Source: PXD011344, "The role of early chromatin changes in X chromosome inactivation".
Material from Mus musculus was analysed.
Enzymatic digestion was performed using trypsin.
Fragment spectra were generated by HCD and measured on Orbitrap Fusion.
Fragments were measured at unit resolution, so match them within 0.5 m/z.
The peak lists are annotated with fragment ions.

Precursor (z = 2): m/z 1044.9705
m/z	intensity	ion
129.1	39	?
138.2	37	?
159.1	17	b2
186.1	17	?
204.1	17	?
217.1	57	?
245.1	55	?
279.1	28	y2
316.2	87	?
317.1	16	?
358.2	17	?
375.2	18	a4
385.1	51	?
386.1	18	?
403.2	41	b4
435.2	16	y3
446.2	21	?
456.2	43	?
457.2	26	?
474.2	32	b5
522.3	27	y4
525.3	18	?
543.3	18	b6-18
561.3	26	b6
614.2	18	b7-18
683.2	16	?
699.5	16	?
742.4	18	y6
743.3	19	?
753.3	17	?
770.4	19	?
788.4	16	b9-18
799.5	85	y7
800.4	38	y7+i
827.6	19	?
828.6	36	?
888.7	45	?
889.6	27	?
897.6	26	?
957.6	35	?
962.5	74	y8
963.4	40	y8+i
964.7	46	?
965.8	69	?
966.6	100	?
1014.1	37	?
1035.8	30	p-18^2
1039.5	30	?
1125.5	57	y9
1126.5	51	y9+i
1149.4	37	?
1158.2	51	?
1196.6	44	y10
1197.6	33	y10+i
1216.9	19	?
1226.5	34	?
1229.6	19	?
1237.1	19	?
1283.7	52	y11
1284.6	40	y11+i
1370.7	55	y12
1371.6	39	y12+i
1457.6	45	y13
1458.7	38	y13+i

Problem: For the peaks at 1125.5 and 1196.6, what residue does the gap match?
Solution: The spacing comes out at 71.1. That corresponds to alanine (A), residue mass 71.0.

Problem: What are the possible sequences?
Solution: SAPFASASSSAYYGGYSRPY (prob. 0.99)

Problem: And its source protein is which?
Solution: NF-kappa-B-activating protein (Nkap, Q9D0F4), residues 87 to 106.

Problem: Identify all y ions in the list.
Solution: y2, y3, y4, y6, y7, y8, y9, y10, y11, y12 and y13.